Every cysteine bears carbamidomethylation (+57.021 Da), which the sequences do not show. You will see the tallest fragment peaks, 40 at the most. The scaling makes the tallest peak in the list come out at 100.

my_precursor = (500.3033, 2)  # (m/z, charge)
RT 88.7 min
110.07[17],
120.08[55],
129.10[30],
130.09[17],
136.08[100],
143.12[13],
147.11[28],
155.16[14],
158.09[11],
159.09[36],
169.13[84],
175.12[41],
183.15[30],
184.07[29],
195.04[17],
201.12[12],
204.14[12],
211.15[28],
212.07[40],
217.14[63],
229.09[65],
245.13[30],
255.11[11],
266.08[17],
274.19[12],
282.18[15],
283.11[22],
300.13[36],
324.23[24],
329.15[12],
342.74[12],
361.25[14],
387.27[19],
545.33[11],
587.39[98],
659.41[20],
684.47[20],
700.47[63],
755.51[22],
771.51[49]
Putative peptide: NNALSLLVR
Probability correct: 99%
Bond coverage: 6 of 8 | Precursor neutral mass: 998.592 Da | Order taken from the database: S5-L6
Matched peaks:
- 158.09: y_1-NH3
- 175.12: y_1
- 212.07: b_2-NH3
- 229.09: b_2
- 274.19: y_2
- 283.11: b_3-NH3
- 300.13: b_3
- 387.27: y_3
- 587.39: y_5
- 700.47: y_6
- 771.51: y_7

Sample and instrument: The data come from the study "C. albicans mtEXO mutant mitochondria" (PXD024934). In terms of species, the sample is from Candida albicans. Sample details: material: isolated mitochondria; extract: FASP trypsin digest. Protease: trypsin. Run on LTQ Orbitrap Elite, fragmented with HCD.